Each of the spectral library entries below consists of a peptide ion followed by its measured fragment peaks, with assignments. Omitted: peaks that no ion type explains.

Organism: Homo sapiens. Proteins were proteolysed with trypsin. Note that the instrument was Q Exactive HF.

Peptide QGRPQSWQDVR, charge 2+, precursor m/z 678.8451
274.1888 -- 9999 = y2
1083.5028 -- 7333 = b9
670.3365 -- 2123 = precursor-NH3^2
175.1198 -- 1888 = y1
1015.5002 -- 1809 = y8
669.8395 -- 1316 = precursor-H2O^2
342.1898 -- 800 = b3
1066.4836 -- 654 = b9-NH3
1065.4929 -- 493 = b9-H2O
257.1617 -- 373 = y2-NH3
790.3910 -- 355 = y6
158.0930 -- 331 = a2
325.1625 -- 297 = b3-NH3
112.0875 -- 290 = imm(R-NH3)
1182.5704 -- 271 = b10
840.4199 -- 267 = b7
533.2470 -- 248 = b9-H2O^2
226.1201 -- 234 = int. PQ
703.3549 -- 231 = y5
742.3154 -- 209 = int. PQSWQD
968.4811 -- 198 = b8
508.2509 -- 197 = y8^2
812.4215 -- 196 = a7
314.1956 -- 195 = a3
389.2166 -- 170 = y3
823.3957 -- 134 = b7-NH3
159.0931 -- 126 = imm(W)
Assignment confidence: 99%

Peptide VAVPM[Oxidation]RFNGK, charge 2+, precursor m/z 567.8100
129.1028 -- 9999 = y1-H2O
171.1135 -- 3864 = b2
801.4398 -- 3217 = y7-CH4SO
865.4381 -- 2234 = y7
433.2227 -- 1562 = y7^2
143.1186 -- 1423 = a2
401.2241 -- 1189 = y7-CH4SO^2
147.1134 -- 531 = y1
900.5034 -- 343 = y8-CH4SO
482.7612 -- 336 = y8^2
450.7587 -- 318 = y8-CH4SO^2
130.0882 -- 273 = y1-NH3
120.0811 -- 261 = imm(F)
424.7137 -- 245 = y7-NH3^2
112.0870 -- 237 = imm(R-NH3)
270.1819 -- 229 = b3
964.5139 -- 222 = y8
971.5446 -- 222 = y9-CH4SO
204.1352 -- 215 = y2
848.4194 -- 212 = y7-NH3
768.3911 -- 180 = y6
Assignment confidence: 98%

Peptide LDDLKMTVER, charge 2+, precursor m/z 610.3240
635.3209 -- 9999 = y5
344.1466 -- 7592 = b3
763.4163 -- 6503 = y6
175.1197 -- 4094 = y1
504.2798 -- 3398 = y4
201.1242 -- 2362 = a2
229.1197 -- 2119 = b2
876.5011 -- 1697 = y7
554.2827 -- 1616 = y9^2 13C
991.5283 -- 1565 = y8
553.7817 -- 1410 = y9^2
382.2122 -- 1315 = y6^2
438.7538 -- 1108 = y7^2
1107.5591 -- 1077 = y9 13C
496.2675 -- 1047 = y8^2
1106.5574 -- 1045 = y9
429.2372 -- 740 = a4
242.1871 -- 739 = int. LK
403.2316 -- 681 = y3
157.1093 -- 595 = y1-H2O
304.1633 -- 553 = y2
112.0873 -- 540 = imm(R-NH3)
158.0932 -- 471 = y1-NH3
746.3940 -- 460 = y6-NH3
231.0623 -- 418 = int. DD
373.6990 -- 416 = y6-NH3^2
287.1363 -- 388 = y2-NH3
601.3230 -- 383 = precursor-H2O^2
617.3094 -- 348 = y5-H2O
716.3657 -- 345 = b6
545.2710 -- 303 = y9-NH3^2
457.2326 -- 294 = b4
386.2052 -- 269 = y3-NH3
Assignment confidence: 99%

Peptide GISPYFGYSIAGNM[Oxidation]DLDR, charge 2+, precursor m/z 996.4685
136.0765 -- 9999 = imm(Y)
175.1199 -- 8114 = y1
1108.5188 -- 6088 = y10 13C
907.3965 -- 5605 = y8
1263.6017 -- 5102 = y12-CH4SO
1107.5186 -- 5048 = y10
1044.5237 -- 4836 = y10-CH4SO 13C
843.4001 -- 4448 = y8-CH4SO
1327.6005 -- 4196 = y12
143.1186 -- 4121 = a2
120.0815 -- 4118 = imm(F)
1043.5197 -- 4101 = y10-CH4SO
836.3627 -- 3977 = y7
171.1139 -- 3318 = b2
348.1565 -- 2712 = int. SPY
772.3633 -- 2697 = y7-CH4SO
1410.6735 -- 2055 = y13-CH4SO
408.1922 -- 2041 = int. PYF
1020.4872 -- 1899 = y9
465.2166 -- 1871 = int. PYFG
1474.6985 -- 1633 = b14
1206.5875 -- 1582 = y11-CH4SO
258.1472 -- 1566 = b3
1270.5714 -- 1556 = y11
Assignment confidence: 99%